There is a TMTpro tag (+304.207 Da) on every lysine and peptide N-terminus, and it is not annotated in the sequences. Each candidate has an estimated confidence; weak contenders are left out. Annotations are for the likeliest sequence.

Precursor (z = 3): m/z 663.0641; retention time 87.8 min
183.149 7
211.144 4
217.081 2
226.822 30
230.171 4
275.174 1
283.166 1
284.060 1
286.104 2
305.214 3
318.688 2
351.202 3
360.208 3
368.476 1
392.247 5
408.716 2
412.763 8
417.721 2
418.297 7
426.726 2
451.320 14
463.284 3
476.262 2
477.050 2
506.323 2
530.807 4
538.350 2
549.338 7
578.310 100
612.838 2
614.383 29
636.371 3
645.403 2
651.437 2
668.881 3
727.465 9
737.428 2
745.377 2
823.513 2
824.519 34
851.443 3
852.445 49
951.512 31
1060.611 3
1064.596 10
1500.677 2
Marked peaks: y(1) = 451.320, y(2) = 614.383, y(3) = 727.465, y(4) = 824.519, y(4)++ = 412.763, b(1) = 418.297, b(2) = 549.338, b(3) = 636.371, b(5) = 852.445, b(6) = 951.512, b(7) = 1064.596, internal-PL-CO = 183.149, internal-PL = 211.144, internal-TD = 217.081, cleaved tag = 305.214
Best match: IMSTDVLVPLYK
Probability: 99%
Modified residues: only the fixed ones
Explained intensity: 53%
Backbone bonds with an ion: 10 of 11
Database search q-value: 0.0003
Order taken from the database: T4-D5

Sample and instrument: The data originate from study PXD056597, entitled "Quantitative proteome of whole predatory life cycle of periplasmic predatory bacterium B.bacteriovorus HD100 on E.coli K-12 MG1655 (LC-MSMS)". Sample origin: Bdellovibrio bacteriovorus HD100. Experimental condition: strain: HD100 and K-12 MG1655; material: cell pellet; genotype: wild type; medium: Ca/HEPES buffer. Proteolysis was carried out with trypsin. Instrument used: Orbitrap Fusion Lumos.